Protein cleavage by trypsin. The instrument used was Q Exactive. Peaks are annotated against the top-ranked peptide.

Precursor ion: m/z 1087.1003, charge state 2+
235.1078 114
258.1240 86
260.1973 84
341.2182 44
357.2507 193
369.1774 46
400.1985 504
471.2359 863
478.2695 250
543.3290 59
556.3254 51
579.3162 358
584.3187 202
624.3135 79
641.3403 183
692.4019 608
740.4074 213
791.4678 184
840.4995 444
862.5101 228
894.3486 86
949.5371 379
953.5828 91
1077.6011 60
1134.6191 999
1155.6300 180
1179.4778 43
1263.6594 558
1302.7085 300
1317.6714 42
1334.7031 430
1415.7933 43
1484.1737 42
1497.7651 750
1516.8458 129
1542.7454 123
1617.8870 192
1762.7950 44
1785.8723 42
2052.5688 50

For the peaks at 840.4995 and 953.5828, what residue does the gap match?
Subtraction gives 113.0833, which matches the residue mass of leucine or isoleucine (L/I) (113.0841).

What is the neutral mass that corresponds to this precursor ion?
Taking the proton mass 1.00728 off the m/z and then multiplying by 2 gives 2172.186 Da.

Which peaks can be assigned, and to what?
[(260.1973, "y(2) +IK"), (357.2507, "y(3) +P"), (543.3290, "y(4) +W"), (840.4995, "y(7) +PSL"), (953.5828, "y(8) +I"), (1302.7085, "y(11) +FSD"), (1415.7933, "y(12) +L"), (1516.8458, "y(13) +T"), (1617.8870, "y(14) +T"), (341.2182, "b(3) +LLN")]

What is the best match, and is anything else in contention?
#1 LLNSQTTLFSDIPSLWPIK [0.99]

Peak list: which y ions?
y2, y3, y4, y7, y8, y11, y12, y13 and y14.

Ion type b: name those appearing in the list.
b3.

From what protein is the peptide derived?
Peptidase, M23 family (TPHV1_80052, A0A0B7GX94, Treponema phagedenis), residues 194 to 212; the same sequence is also encoded elsewhere (other genes: 1).